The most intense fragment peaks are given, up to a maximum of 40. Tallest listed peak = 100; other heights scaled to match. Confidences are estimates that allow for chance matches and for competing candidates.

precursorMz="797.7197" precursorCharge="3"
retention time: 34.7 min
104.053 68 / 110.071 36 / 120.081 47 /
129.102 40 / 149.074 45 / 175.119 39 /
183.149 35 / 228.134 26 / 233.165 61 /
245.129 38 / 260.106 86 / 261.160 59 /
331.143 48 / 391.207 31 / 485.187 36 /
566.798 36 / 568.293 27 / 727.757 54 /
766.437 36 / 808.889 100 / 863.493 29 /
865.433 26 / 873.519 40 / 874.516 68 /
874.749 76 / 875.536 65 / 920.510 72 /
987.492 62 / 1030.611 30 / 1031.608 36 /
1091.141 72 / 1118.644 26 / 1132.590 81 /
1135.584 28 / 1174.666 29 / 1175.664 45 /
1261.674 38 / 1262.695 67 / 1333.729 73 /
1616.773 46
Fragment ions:
175.12 y1 +R
766.44 y6
863.49 y7 +P
920.51 y8 +G
1132.59 y10 +PD
566.80 y10++
1616.77 y14
808.89 y14++
865.43 y15++ +L
987.49 y17++ +PF
260.11 b2 +MQ
331.14 b3 +A
233.17 internal-FL-CO
245.13 internal-PF
261.16 internal-FL
485.19 internal-PEEE
104.05 M immonium
110.07 H immonium
120.08 F immonium
Assignment: MQASPFLPEEEPDGPPPLHFR
Match probability: 0.99
Mods: none | Error: +0.3 ppm | Bonds covered: 10 of 20 | Protein match: Uncharacterized protein (Amuc_1169, B2URA9) | Species: Akkermansia muciniphila | Observed mass: 2390.137 Da

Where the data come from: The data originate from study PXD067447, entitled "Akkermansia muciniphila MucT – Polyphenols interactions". The sample under study is from Akkermansia muciniphila ATCC BAA-835. Conditions of this sample: strain: MucT (ATCC BAA-835); material: cells; medium: basal medium; treatment: vehicle control; time: 12 h. The proteins underwent trypsin digestion. Instrument: Orbitrap Exploris 480 (fragmentation by HCD).